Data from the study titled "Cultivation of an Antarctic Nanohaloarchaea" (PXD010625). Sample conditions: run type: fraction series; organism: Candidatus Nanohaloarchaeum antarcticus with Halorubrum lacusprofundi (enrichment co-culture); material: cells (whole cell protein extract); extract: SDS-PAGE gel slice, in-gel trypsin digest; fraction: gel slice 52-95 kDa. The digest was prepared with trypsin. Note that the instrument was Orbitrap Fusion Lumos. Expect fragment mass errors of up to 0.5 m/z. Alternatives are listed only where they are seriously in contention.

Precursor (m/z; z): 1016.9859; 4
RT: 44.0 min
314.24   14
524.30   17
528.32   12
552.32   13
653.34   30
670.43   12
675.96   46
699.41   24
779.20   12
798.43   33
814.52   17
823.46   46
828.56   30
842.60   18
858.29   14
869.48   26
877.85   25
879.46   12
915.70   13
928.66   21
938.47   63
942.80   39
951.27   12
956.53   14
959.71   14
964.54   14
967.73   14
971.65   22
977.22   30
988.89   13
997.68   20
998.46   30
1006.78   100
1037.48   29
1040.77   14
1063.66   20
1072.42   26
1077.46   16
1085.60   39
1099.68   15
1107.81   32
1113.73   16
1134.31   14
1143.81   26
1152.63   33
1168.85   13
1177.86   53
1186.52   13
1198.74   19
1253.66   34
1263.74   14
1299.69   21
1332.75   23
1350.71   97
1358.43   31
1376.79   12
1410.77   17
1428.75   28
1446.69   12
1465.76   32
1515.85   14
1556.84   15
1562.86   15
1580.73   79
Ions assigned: y4 = 524.30 | y5 = 653.34 | y7 = 823.46 | y8 = 938.47 | y9 = 1037.48 | y10 = 1152.63 | y11 = 1253.66 | y12 = 1350.71 | y12^2 = 675.96 | y13 = 1465.76 | y14 = 1580.73 | y26^3 = 956.53 | b5 = 552.32 | b6 = 699.41 | b7 = 798.43 | b8 = 869.48 | b10 = 1085.60 | b11 = 1198.74 | b12 = 1299.69 | b13 = 1428.75 | b14 = 1556.84 | b14^2 = 779.20 | b15^2 = 828.56 | b17^2 = 942.80 | b18^2 = 1006.78 | b19^2 = 1072.42 | b20^2 = 1107.81 | b22^2 = 1186.52 | b25^2 = 1358.43 | y12-18 = 1332.75 | b13-18 = 1410.77 | b18-18^2 = 997.68 | b21-18^2 = 1134.31 | b22-18^2 = 1177.86
Assignment: EADHVFVATDLTEKVVEQMAASIDDPTDVDGIEEFTK - 0.99
Mods: none
Mass error: +1.2 ppm
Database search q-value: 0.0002